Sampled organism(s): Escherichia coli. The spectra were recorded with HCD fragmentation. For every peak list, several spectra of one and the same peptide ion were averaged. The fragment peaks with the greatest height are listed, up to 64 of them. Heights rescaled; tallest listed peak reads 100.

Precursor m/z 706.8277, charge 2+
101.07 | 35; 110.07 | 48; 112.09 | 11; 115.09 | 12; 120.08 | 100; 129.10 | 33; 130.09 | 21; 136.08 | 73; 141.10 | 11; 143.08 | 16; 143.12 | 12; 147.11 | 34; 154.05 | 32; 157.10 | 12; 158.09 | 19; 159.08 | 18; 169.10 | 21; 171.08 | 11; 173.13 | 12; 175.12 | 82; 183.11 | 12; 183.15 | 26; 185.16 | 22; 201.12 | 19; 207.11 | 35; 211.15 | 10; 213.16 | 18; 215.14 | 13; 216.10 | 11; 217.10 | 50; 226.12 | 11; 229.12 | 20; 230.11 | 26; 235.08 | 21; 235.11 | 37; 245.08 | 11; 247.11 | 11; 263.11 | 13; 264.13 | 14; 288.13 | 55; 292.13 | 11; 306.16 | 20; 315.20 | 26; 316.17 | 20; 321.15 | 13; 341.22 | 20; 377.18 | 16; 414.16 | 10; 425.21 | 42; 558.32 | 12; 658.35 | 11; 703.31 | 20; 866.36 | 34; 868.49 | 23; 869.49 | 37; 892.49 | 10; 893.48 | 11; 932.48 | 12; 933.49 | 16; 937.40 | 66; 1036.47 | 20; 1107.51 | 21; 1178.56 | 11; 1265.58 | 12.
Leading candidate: FSAAVAYYDSYR, 0.99
Mods: none; Molecular formula: C66H89N15O20; Calculated monoisotopic mass: 1411.6408 Da; Backbone bonds with an ion: 9 of 11; Protein match: 6-phosphogluconate dehydrogenase, decarboxylating (gnd, P00350); Taxon: Escherichia coli; Stretches of unproven order: Y8-D9, S10-Y11
Ion assignments: R-NH3 immonium 112.09 | internal AA-CO 115.09 | F immonium 120.08 | Y immonium 136.08 | internal AA 143.08 | y(1)-NH3 158.09 | internal SA 159.08 | y(1) 175.12 | a(2) 207.11 | b(2)-H2O 217.10 | internal SAA 230.11 | b(2) 235.11 | b(3)-H2O 288.13 | y(2)-NH3 321.15 | b(4) 377.18 | y(3) 425.21 | y(5) 703.31 | y(6) 866.36 | y(7) 937.40 | y(8) 1036.47 | y(9) 1107.51 | y(11) 1265.58